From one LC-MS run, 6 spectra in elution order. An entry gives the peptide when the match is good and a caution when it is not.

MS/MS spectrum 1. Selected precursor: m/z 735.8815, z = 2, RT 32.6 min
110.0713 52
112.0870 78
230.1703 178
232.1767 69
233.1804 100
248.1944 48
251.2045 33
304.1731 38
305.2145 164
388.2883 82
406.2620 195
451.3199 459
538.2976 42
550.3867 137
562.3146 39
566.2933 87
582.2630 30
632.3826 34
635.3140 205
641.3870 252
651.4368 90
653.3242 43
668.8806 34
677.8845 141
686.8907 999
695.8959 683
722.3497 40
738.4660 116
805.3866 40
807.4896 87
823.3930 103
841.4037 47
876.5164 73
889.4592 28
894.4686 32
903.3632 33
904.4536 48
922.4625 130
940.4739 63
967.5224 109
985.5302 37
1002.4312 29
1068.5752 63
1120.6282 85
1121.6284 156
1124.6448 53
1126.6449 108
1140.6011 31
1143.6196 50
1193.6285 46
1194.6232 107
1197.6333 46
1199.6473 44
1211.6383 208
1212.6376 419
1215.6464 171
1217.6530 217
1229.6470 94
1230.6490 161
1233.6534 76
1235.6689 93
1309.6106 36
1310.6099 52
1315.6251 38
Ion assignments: 451.32: y1+ +K[+304.2071], 550.39: y2+ +V, 651.44: y3+ +T, 738.47: y4+ +S, 406.26: b1+ +[+304.2071]-T, 566.29: b2+ +C[+57.0215], 807.49: y5-H3PO4+, 967.52: y6-H3PO4+, 635.31: b3-H3PO4+, 722.35: b4-H3PO4+, 823.39: b5-H3PO4+, 903.36: b5-H2O+, 922.46: b6-H3PO4+, 1002.43: b6-H2O+, 538.30: a2+, 686.89: precursor-H3PO4++, 305.21: whole tag
Peptide candidates:
1) [+304.2071]-TC[+57.0215]S[+79.9663]STVK[+304.2071] - 85%
2) [+304.2071]-TC[+57.0215]SS[+79.9663]TVK[+304.2071] - 15%
Localization is not certain.
Error: +2.6 ppm
Bonds covered: 6 of 6

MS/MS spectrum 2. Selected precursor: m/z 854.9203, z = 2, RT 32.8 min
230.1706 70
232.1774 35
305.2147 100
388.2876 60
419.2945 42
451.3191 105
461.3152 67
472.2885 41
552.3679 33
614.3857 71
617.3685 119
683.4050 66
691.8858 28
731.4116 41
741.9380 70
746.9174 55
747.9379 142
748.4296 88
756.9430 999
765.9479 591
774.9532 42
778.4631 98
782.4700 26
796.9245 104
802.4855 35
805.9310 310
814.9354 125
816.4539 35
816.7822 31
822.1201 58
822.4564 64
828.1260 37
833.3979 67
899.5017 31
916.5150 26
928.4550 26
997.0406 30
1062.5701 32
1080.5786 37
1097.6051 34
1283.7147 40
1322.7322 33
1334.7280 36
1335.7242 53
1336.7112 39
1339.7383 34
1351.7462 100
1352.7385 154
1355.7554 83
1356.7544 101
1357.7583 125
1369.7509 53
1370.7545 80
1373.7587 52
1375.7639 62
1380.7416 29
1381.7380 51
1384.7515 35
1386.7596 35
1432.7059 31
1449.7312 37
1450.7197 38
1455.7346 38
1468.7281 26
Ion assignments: 451.32: y1+ +K[+304.2071], 614.39: y2+ +Y, 461.32: b1+ +[+304.2071]-R, 928.46: b5+, 683.41: y3-H3PO4+, 782.47: y4-H3PO4+, 617.37: b3-H3PO4+, 731.41: b4-H3PO4+, 805.93: precursor-H3PO4++, 305.21: whole tag
Peptide candidates:
1) [+304.2071]-RSS[+79.9663]NVS[+79.9663]YK[+304.2071] - 55%
2) [+304.2071]-RS[+79.9663]SNVS[+79.9663]YK[+304.2071] - 45%
Localization is not certain.

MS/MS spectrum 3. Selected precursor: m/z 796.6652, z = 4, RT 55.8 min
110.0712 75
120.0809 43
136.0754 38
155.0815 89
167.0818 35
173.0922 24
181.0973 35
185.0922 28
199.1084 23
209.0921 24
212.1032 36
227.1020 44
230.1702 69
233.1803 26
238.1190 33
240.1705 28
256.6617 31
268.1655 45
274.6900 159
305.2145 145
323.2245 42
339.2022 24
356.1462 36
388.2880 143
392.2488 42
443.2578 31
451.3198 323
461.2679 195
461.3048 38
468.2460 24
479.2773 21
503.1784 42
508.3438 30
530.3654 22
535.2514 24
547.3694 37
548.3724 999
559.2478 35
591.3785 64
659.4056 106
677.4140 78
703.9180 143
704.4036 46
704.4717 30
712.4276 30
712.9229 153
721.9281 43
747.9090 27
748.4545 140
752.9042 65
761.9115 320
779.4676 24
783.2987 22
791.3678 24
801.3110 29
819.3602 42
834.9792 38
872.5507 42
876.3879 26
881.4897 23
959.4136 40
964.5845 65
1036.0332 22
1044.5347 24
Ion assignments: 451.32: y1+ +K[+304.2071], 548.37: y2+ +P, 274.69: y2++, 677.41: y3+ +E, 748.45: y4+ +A, 392.25: b1+ +[+304.2071]-S, 559.25: b2+ +S[+79.9663], 819.36: b4+ +PY, 876.39: b5+ +G, 761.91: b8++ +TLK[+304.2071], 530.37: y2-H2O+, 659.41: y3-H2O+, 461.27: b2-H3PO4+, 959.41: b6-H2O+, 712.92: b8-H3PO4++, 752.90: b8-H2O++, 1036.03: b14-H3PO4++, 791.37: a4+, 155.08: int. GP, 199.11: int. PE-CO, 209.09: int. PE-H2O, 212.10: int. GPG, 227.10: int. PE, 268.17: int. PGL, 339.20: int. PGLA, 356.15: int. PEE, 468.25: int. PGLAE, 503.18: int. PEEM[+15.9949], 964.58: int. PYGTLK[+304.2071], 136.08: immonium Y, 305.21: whole tag
Peptide candidates:
1) [+304.2071]-SS[+79.9663]PYGTLK[+304.2071]PEEM[+15.9949]SGPGLAEPK[+304.2071] - 95%
Error: -2.4 ppm
Bonds covered: 9 of 20

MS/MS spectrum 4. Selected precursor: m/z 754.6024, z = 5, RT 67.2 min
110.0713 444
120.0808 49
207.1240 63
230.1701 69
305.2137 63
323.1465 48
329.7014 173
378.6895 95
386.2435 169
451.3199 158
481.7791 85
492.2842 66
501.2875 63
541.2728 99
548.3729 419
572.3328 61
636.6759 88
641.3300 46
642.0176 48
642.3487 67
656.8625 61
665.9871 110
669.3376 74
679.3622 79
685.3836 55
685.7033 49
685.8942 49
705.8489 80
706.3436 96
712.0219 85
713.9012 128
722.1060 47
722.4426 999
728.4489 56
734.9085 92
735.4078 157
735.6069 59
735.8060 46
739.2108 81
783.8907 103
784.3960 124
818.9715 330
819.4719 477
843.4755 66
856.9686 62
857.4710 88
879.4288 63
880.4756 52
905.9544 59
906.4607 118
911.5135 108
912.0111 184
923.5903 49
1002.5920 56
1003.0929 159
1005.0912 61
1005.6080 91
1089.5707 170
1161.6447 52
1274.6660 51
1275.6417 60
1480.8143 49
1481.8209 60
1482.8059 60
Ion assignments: 451.32: y1+ +K[+304.2071], 548.37: y2+ +P, 685.38: y10++, 713.90: y11++ +G, 818.97: y13++ +PL, 911.51: y15++ +GQ, 378.69: b3++ +[+304.2071]-NRT[+79.9663], 541.27: b6++ +LPD, 641.33: b8++ +LS, 705.85: b9++ +E, 783.89: b11++ +VG, 905.95: b13++ +PF, 329.70: b3-H3PO4++, 386.24: b4-H3PO4++, 492.28: b6-H3PO4++, 656.86: b9-H3PO4++, 734.91: b11-H3PO4++, 856.97: b13-H3PO4++, 323.15: int. HGQ, 110.07: immonium H, 120.08: immonium F, 305.21: whole tag, 735.41: b11-H3PO4++ iso1, 784.40: b11++ iso1, 819.47: y13++ iso1, 857.47: b13-H3PO4++ iso1, 906.46: b13++ iso1, 912.01: y15++ iso1
Peptide candidates:
1) [+304.2071]-NRT[+79.9663]LPDLSEVGPFHGQPLGPGLRPGEDPK[+304.2071] - 90%
Error: +2.9 ppm
Bonds covered: 12 of 28

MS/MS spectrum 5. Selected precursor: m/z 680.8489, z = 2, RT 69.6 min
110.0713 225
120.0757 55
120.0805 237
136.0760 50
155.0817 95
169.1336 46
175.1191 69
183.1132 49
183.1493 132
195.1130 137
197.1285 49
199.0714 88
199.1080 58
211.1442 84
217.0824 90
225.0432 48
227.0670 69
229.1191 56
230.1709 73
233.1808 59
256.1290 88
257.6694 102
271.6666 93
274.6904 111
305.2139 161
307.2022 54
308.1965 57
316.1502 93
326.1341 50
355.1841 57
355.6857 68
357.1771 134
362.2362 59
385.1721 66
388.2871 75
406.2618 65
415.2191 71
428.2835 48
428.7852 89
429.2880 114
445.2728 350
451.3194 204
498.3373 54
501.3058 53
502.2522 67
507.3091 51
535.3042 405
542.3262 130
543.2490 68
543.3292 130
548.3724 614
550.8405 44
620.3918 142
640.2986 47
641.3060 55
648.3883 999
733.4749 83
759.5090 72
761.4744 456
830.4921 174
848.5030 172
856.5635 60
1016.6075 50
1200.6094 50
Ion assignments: 406.26: b1+ +[+304.2071]-T, 535.30: b2+ +E, 648.39: b3+ +L, 761.47: b4+ +I, 848.50: b5+ +S, 229.12: y2-H2O+, 316.15: y3-H3PO4+, 415.22: y4-H3PO4+, 502.25: y5-H3PO4+, 830.49: b5-H2O+, 507.31: a2+, 620.39: a3+, 733.47: a4+, 305.21: whole tag
Peptide candidates:
1) [+304.2071]-TELISVS[+79.9663]EV - 99%
Error: -2.0 ppm
Bonds covered: 5 of 8

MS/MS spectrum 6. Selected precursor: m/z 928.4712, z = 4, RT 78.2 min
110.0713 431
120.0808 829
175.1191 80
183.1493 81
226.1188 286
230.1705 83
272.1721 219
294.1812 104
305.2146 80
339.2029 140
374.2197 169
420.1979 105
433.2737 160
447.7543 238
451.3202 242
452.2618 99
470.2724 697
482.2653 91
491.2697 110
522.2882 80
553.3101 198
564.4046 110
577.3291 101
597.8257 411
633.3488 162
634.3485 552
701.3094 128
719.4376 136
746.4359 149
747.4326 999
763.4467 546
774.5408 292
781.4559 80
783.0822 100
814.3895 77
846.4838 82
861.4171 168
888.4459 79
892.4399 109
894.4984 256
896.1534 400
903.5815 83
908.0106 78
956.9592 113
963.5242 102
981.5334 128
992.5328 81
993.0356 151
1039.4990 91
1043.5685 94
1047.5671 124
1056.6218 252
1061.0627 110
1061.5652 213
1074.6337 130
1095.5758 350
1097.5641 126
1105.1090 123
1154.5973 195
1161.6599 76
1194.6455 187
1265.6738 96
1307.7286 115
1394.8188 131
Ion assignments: 175.12: y1+ +R, 272.17: y2+ +P, 470.27: y4+ +PT, 861.42: y7+ +PLT[+79.9663], 433.27: b1+ +[+304.2071]-Q, 577.33: b3+ +GS, 634.35: b4+ +G, 747.43: b5+ +L, 894.50: b6+ +F, 981.53: b7+ +S, 1095.58: b8+ +N, 1194.65: b9+ +V, 1307.73: b10+ +L, 992.53: b18++, 1061.06: b19++ +H, 452.26: y4-H2O+, 553.31: y5-H3PO4+, 763.45: y7-H3PO4+, 1154.60: y10-H3PO4+, 963.52: b7-H2O+, 719.44: a5+, 226.12: int. PQ, 339.20: int. PQL, 110.07: immonium H, 120.08: immonium F, 305.21: whole tag, 993.04: b18++ iso1, 1061.57: b19++ iso1
Peptide candidates:
1) [+304.2071]-QGSGLFSNVLISGHGPGAHPQLPLT[+79.9663]PLT[+79.9663]PTPR - 98%
Error: -4.1 ppm
Bonds covered: 15 of 31

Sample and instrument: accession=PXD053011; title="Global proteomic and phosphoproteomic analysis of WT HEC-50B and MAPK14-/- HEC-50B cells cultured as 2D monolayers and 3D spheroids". The sample under study is from Homo sapiens. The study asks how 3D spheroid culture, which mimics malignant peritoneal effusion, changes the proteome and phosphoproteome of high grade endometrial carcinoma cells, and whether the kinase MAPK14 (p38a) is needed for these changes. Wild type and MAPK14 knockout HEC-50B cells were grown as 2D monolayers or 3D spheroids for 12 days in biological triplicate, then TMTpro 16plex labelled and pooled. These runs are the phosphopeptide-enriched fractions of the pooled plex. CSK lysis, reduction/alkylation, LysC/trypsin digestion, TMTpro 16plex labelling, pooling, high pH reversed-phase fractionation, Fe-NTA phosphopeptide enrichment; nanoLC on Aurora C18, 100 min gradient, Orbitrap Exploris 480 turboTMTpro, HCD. Digestion of the proteins employed trypsin. Precursors were fragmented using HCD; instrument: Orbitrap Exploris 480.